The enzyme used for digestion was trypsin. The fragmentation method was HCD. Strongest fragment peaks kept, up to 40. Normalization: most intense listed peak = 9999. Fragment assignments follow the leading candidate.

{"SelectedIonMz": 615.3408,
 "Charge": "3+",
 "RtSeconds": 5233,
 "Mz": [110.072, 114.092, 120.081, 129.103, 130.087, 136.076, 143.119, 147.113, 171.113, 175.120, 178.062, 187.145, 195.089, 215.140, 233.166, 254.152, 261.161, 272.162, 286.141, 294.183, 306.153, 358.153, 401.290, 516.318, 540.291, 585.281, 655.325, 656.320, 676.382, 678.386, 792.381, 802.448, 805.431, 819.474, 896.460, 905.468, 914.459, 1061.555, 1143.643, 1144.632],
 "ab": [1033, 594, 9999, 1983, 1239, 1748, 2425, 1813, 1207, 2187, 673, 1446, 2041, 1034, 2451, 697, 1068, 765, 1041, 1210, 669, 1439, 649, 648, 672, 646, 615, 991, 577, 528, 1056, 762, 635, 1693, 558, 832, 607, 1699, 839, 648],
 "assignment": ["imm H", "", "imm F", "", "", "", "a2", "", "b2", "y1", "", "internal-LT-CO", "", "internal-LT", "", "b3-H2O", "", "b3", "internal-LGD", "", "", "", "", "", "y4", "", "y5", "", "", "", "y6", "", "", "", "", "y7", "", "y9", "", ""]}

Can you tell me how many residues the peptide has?
Residues: 17.

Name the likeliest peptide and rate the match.
GLTLGDLIGVLHDFFAR
Certainty: high

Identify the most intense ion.
m/z: 120.081 | Ion: imm F | Description: the immonium ion of phenylalanine

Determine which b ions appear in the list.
b2 and b3.

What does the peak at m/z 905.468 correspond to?
mz=905.468; ion=y7; description=the last 7 residues (LHDFFAR), charge 1+

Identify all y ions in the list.
y1, y4, y5, y6, y7 and y9.